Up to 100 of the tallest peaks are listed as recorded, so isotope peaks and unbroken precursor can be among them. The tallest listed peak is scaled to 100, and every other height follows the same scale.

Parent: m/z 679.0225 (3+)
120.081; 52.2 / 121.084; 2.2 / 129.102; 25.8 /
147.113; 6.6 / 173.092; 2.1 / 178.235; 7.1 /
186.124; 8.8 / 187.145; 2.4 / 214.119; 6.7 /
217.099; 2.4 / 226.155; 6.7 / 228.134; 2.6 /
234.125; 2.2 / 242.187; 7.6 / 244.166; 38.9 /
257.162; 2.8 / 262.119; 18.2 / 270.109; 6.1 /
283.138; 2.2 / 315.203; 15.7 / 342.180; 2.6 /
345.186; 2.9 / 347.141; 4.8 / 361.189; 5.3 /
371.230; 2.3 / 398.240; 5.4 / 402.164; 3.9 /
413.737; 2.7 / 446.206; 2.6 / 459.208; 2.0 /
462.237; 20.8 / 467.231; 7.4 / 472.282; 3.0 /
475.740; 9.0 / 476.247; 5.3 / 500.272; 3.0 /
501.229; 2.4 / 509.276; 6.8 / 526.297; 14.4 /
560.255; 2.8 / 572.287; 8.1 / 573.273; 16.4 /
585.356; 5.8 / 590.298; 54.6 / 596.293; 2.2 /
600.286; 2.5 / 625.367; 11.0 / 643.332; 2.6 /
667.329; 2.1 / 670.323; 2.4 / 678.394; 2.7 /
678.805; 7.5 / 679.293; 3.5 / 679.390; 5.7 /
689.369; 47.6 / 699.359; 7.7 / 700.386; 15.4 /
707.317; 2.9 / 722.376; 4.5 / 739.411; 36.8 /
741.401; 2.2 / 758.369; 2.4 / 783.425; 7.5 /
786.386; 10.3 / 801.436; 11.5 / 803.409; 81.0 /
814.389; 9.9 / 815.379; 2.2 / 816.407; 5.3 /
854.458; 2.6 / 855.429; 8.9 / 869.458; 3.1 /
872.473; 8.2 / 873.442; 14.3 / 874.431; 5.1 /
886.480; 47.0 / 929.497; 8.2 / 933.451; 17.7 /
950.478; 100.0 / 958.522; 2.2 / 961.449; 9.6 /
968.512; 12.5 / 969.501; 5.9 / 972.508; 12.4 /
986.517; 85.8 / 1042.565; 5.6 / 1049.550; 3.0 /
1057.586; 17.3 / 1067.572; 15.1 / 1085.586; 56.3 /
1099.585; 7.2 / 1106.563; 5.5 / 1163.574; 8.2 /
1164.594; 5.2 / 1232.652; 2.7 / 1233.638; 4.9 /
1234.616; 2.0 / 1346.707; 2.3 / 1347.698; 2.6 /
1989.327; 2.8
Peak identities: 147.113 = y1; 244.166 = y2; 315.203 = y3; 462.237 = y4; 590.298 = y5; 689.369 = y6; 345.186 = y6^2+; 803.409 = y7; 950.478 = y8; 475.740 = y8^2+; 1049.550 = y9; 1106.563 = y10; 1163.574 = y11; 1234.616 = y12; 242.187 = b2; 371.230 = b3; 472.282 = b4; 585.356 = b5; 700.386 = b6; 801.436 = b7; 872.473 = b8; 929.497 = b9; 986.517 = b10; 1085.586 = b11; 1232.652 = b12; 1346.707 = b13; 129.102 = y1-18; 226.155 = y2-18; 398.240 = y4-64; 526.297 = y5-64; 573.273 = y5-17; 625.367 = y6-64; 739.411 = y7-64; 786.386 = y7-17; 886.480 = y8-64; 933.451 = y8-17; 467.231 = y8-17^2+; 1042.565 = y10-64; 1099.585 = y11-64; 342.180 = b6-17^2+; 783.425 = b7-18; 854.458 = b8-18; 968.512 = b10-18; 969.501 = b10-17; 1067.572 = b11-18; 958.522 = a10; 1057.586 = a11; 173.092 = int. TA; 186.124 = int. NV-28; 214.119 = int. NV; 228.134 = int. VQ; 234.125 = int. FN-28; 262.119 = int. FN; 347.141 = int. QM[Oxidation]A; 361.189 = int. VFN; 446.206 = int. VQM[Oxidation]A; 459.208 = int. ETID; 120.081 = imm. F; 121.084 = imm. F iso1; 1347.698 = b13 iso1
Top candidate: IKETIDTAGGVFNVQM[Oxidation]APK [almost certain, 99%]
Modifications: oxidation on M16
Formula: C89H147N23O29S
Precursor mass error: +0.0 ppm
Share of listed intensity explained: 84%

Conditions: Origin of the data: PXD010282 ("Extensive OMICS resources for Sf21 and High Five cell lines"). The study covers Spodoptera frugiperda and Trichoplusia ni. Conditions of this sample: strain: High Five; material: cells; extract: tryptic peptides, high pH reversed-phase prefractionated; method: MaxQuant Andromeda peak list, HCD FTMS. The proteins underwent trypsin digestion. Multiply charged fragments may be listed at their singly charged m/z, since the data were charge-deconvoluted.